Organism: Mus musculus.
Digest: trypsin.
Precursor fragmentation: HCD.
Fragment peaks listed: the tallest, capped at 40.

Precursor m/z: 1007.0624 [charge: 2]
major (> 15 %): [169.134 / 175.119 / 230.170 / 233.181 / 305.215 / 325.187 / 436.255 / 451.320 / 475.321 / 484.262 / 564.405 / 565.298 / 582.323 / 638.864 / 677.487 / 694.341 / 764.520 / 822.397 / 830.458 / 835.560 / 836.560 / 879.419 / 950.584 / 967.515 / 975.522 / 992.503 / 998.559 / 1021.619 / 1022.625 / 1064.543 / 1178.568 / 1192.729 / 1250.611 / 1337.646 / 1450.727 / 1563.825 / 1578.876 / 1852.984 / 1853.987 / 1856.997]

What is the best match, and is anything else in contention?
{"[+304.2071]-MEEQGLADASLLK[+304.2071]": "almost certain"}

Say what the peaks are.
cleaved tag (305.215) | b1 (436.255) | y1 (451.320) | y2 (564.405) | b2 (565.298) | y3 (677.487) | b3 (694.341) | y4 (764.520) | b4 (822.397) | y5 (835.560) | b5 (879.419) | y6 (950.584) | b6 (992.503) | precursor-NH3 2+ (998.559) | y7 (1021.619) | y7 13C (1022.625) | b8 (1178.568)

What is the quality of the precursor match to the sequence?
-0.3 ppm, based on a calculated m/z of 1007.0627.

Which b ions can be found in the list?
b1, b2, b3, b4, b5, b6 and b8.

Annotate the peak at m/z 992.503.
Assignment for m/z 992.503: b6, i.e. the first 6 residues (MEEQGL), charge 1+.